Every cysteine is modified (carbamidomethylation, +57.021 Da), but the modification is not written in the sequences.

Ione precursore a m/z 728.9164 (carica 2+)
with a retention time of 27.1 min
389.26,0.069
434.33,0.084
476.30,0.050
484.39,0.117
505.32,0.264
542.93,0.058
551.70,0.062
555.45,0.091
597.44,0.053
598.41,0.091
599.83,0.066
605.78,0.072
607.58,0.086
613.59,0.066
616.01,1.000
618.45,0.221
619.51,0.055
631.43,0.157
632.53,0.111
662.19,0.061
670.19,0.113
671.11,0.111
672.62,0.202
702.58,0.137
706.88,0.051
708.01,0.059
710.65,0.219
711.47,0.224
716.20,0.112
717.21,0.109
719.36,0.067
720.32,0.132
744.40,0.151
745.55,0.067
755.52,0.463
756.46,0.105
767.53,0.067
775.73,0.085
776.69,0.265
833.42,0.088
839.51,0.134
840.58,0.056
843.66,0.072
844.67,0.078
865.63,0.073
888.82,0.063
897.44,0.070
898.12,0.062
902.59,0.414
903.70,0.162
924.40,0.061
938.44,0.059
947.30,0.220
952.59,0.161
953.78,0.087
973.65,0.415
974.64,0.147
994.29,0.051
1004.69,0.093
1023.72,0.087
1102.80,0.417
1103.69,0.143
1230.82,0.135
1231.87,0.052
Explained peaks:
434.33	y4
484.39	b4
505.32	y5
555.45	b5
616.01	y11^2
618.45	y6
619.51	y6 iso1
672.62	y12^2
702.58	b6
755.52	y7
756.46	y7 iso1
839.51	b7
840.58	b7 iso1
902.59	y8
903.70	y8 iso1
952.59	b8
953.78	b8 iso1
973.65	y9
974.64	y9 iso1
1023.72	b9
1102.80	y10
1103.69	y10 iso1
1230.82	y11
1231.87	y11 iso1
Candidates:
1. IIKEAFHIATTGR 99%
Modifications: none | Formula: C66H109N19O18 | Cleavages seen: 9 of 12 | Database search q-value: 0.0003 | From protein: Acetolactate synthase large subunit (ilvB, P37251) | Species: Bacillus subtilis | Residues the ladder does not order: T10-R13

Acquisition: Sample origin: Bacillus subtilis subsp. subtilis str. 168. The sample: strain: 168 trp+; material: cells (intracellular proteins); extract: Arg-C digest; method: LTQ Orbitrap Elite, CID. Fragmented using CID. Fragments were measured at unit resolution, so match them within 0.5 m/z.